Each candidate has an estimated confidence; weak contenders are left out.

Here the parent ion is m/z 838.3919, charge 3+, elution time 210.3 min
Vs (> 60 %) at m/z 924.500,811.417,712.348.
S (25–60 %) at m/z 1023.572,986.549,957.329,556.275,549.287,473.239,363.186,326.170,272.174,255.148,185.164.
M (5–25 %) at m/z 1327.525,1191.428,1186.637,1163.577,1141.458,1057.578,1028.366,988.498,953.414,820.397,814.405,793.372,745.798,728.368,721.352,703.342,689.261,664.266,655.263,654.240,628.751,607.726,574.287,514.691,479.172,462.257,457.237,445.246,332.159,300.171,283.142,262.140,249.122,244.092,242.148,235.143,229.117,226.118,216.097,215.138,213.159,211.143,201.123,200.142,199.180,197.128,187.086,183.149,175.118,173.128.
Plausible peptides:
- WLPGHC[Carbamidomethyl]MAMGDAYVIVYSVTDK (secure, 99%)
Modifications: carbamidomethylation on C6
Formula: C113H169N27O32S3
Theoretical neutral mass: 2512.1589 Da
Precursor error: -2.0 ppm
Share of listed intensity explained: 52%
Cleavages seen: 13 of 21
Taxon: Homo sapiens
Neutral mass: 2512.154 Da
Fragment ions: 173.13: internal VT-CO; 183.15: internal LP-CO; 185.16: internal VI-CO; 201.12: internal VT; 211.14: internal LP; 213.16: internal VI; 244.09: internal GDA; 262.14: y2; 272.17: a2; 300.17: b2; 363.19: y3; 462.26: y4; 549.29: y5; 628.75: b11++; 655.26: b12-H2O++; 664.27: b12++; 712.35: y6; 745.80: b13++; 811.42: y7; 924.50: y8; 953.41: b8; 1023.57: y9; 1141.46: b10; 1186.64: y10; 1327.53: b12

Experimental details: The sample was obtained from Homo sapiens. Recorded for this sample: material: glioblastoma cell line cells. Fragmentation technique: HCD.